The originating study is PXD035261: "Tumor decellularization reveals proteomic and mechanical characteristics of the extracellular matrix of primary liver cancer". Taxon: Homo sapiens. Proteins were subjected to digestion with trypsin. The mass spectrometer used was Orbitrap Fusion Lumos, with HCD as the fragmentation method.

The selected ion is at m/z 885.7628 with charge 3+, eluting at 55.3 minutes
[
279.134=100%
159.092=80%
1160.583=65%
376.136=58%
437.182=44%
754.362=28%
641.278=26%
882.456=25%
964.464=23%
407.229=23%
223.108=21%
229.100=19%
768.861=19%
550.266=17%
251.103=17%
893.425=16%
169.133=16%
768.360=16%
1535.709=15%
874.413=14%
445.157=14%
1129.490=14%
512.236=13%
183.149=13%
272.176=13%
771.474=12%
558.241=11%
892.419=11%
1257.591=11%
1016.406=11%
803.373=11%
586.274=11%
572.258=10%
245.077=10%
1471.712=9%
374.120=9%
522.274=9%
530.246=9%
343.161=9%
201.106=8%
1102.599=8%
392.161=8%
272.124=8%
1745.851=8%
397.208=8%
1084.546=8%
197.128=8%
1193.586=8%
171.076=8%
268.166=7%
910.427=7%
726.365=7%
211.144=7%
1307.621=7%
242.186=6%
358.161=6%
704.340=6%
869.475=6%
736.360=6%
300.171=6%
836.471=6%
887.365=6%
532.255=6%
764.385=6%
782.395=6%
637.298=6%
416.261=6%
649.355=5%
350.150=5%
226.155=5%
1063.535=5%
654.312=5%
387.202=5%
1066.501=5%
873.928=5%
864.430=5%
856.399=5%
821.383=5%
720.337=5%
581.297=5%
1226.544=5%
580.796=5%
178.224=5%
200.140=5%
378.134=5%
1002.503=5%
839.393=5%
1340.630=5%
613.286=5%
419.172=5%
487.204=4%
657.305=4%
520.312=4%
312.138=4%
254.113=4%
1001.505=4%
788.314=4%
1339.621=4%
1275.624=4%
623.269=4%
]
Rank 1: SYWLSTTAPLPMM(+15.99)PVAEDEIKPY [95%]
Calculated mass: 2654.2648 Da | Matched intensity: 73% | Bond coverage: 17 of 22 | From protein: Collagen alpha-2(IV) chain (COL4A2, P08572)
Fragment annotation:
m/z 279.13: y2
m/z 407.23: y3
m/z 520.31: y4
m/z 649.36: y5
m/z 764.39: y6
m/z 893.43: y7
m/z 964.46: y8
m/z 1063.54: y9
m/z 1160.58: y10
m/z 580.80: y10^2
m/z 1307.62: y11
m/z 654.31: y11^2
m/z 1535.71: y13
m/z 768.36: y13^2
m/z 1745.85: y15
m/z 251.10: b2
m/z 437.18: b3
m/z 550.27: b4
m/z 637.30: b5
m/z 839.39: b7
m/z 910.43: b8
m/z 1471.71: y13-CH4SO
m/z 736.36: y13-CH4SO^2
m/z 864.43: y15-H2O^2
m/z 1275.62: y22-H2O^2
m/z 419.17: b3-H2O
m/z 532.26: b4-H2O
m/z 720.34: b6-H2O
m/z 821.38: b7-H2O
m/z 892.42: b8-H2O
m/z 223.11: a2
m/z 522.27: a4
m/z 169.13: internal-PV-CO
m/z 183.15: internal-PL-CO
m/z 197.13: internal-PV
m/z 201.11: internal-PM-CO
m/z 211.14: internal-PL
m/z 226.16: internal-KP
m/z 229.10: internal-PM
m/z 242.19: internal-IK
m/z 245.08: internal-ED
m/z 268.17: internal-PVA
m/z 272.18: internal-WL-CO
m/z 300.17: internal-WL
m/z 350.15: internal-YW
m/z 358.16: internal-DEI
m/z 374.12: internal-EDE
m/z 376.14: internal-PMM(+15.99)
m/z 387.20: internal-WLS
m/z 397.21: internal-PVAE
m/z 445.16: internal-AEDE
m/z 487.20: internal-EDEI
m/z 512.24: internal-PVAED
m/z 572.26: internal-PMM(+15.99)PV
m/z 586.27: internal-PLPMM(+15.99)
m/z 641.28: internal-PVAEDE
m/z 159.09: Imm-W
m/z 581.30: y10^2 isotope
m/z 768.86: y13^2 isotope